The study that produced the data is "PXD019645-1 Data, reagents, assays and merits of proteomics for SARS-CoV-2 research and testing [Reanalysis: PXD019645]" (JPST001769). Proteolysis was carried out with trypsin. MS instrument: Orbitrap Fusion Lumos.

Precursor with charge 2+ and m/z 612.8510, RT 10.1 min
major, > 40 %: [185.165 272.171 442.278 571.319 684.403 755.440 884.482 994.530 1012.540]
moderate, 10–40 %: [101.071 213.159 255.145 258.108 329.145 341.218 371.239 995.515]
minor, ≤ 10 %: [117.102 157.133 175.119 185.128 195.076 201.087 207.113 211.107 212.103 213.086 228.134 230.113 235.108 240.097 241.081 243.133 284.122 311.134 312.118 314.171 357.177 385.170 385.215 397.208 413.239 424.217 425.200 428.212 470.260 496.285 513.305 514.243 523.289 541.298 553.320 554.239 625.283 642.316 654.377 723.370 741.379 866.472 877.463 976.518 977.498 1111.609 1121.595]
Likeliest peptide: LVQEALEAVPR
Conf.: 99%
Elemental formula: C54H93N15O17
Calculated monoisotopic mass: 1223.6874 Da
Bonds covered: 10 of 10
Precursor neutral mass: 1223.687 Da
Fragment matches: [(175.12, "y(1)"), (272.17, "y(2)"), (371.24, "y(3)"), (442.28, "y(4)"), (571.32, "y(5)"), (684.40, "y(6)"), (755.44, "y(7)"), (884.48, "y(8)"), (1012.54, "y(9)"), (1111.61, "y(10)"), (213.16, "b(2)"), (341.22, "b(3)"), (470.26, "b(4)"), (541.30, "b(5)"), (654.38, "b(6)"), (255.15, "y(2)-NH3"), (866.47, "y(8)-H2O"), (994.53, "y(9)-H2O"), (995.52, "y(9)-NH3"), (523.29, "b(5)-H2O"), (185.17, "a(2)"), (513.31, "a(5)"), (157.13, "AL-CO internal"), (185.13, "AL internal"), (201.09, "EA internal"), (228.13, "VQ internal"), (230.11, "QE-CO internal"), (240.10, "QE-H2O internal"), (243.13, "LE internal"), (258.11, "QE internal"), (311.13, "QEA-H2O internal"), (314.17, "EAL internal"), (329.15, "QEA internal"), (357.18, "VQE internal"), (397.21, "EAVP internal"), (413.24, "LEAV internal"), (428.21, "VQEA internal"), (101.07, "immonium Q")]